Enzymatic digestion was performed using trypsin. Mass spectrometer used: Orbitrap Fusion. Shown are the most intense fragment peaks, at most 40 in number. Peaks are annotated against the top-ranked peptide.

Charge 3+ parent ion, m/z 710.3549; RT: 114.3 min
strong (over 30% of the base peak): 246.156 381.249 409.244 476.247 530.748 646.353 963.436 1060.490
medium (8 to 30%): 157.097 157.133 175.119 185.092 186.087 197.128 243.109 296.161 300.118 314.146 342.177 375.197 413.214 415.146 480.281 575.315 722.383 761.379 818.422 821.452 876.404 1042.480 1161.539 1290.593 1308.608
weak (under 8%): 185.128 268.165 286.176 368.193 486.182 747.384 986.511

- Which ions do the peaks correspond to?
  157.097 = int(PS-CO); 157.133 = int(IA-CO); 175.119 = y1; 185.092 = int(PS); 185.128 = int(IA); 186.087 = int(AN); 197.128 = a2; 243.109 = int(NQ); 246.156 = y2; 268.165 = a3; 296.161 = b3; 300.118 = int(PSD); 314.146 = int(ANQ); 342.177 = int(NQV); 375.197 = y3; 381.249 = a4; 409.244 = b4; 413.214 = int(ANQV); 415.146 = int(PSDD); 476.247 = y4; 480.281 = b5; 486.182 = int(PSDDA); 530.748 = y10++; 575.315 = y5; 646.353 = y6; 722.383 = b7; 761.379 = y7; 821.452 = b8; 876.404 = y8; 963.436 = y9; 1042.480 = y10-H2O; 1060.490 = y10; 1161.539 = y11; 1290.593 = y12-H2O; 1308.608 = y12

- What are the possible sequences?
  {"[Gln->pyro-Glu]-QIALANQVFTPSDDAVTEAR": "99%"}

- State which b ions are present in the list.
  b3, b4, b5, b7 and b8.

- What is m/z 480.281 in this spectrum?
  The ion b5 gives the peak at m/z 480.281; it corresponds to the first 5 residues (QIALA), charge 1+.